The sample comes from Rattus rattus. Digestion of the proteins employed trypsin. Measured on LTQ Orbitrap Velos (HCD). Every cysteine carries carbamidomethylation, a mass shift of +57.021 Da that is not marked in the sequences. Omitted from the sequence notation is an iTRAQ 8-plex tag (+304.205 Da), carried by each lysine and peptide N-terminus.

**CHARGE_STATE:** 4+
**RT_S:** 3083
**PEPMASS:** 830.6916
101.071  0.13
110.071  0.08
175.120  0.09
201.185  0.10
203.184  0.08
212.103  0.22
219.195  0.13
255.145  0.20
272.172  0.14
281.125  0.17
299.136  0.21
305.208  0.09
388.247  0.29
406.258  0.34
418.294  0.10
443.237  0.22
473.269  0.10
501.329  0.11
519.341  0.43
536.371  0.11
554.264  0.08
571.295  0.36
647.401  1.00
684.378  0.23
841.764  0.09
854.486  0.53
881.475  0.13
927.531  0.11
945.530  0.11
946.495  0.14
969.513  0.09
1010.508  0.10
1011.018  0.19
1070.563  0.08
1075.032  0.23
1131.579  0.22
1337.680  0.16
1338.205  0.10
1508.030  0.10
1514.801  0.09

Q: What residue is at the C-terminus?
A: R, that is, arginine.

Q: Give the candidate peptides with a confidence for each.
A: TLQPNSLLEEEHVREVATDGLLQGNPR
Posterior probability: 99%
Not ruled out: none in contention

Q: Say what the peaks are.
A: 101.07: imm. Q, 110.07: imm. H, 175.12: y1, 212.10: int. PN, 255.15: y2-17, 272.17: y2, 281.13: int. PNS-18, 299.14: int. PNS, 305.21: tag ion, 406.26: b1, 443.24: y4, 501.33: b2-18, 519.34: b2, 554.26: y5-17, 571.30: y5, 647.40: b3, 684.38: y6, 841.76: b20^3+, 854.49: y8, 881.48: y16^2+, 927.53: b6-18, 945.53: b6, 969.51: y9, 1010.51: y18^2+, 1011.02: y18^2+ 13C, 1070.56: y10, 1075.03: y19^2+, 1131.58: y20^2+

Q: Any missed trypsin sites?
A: No cut occurred after R14, so the count is 1.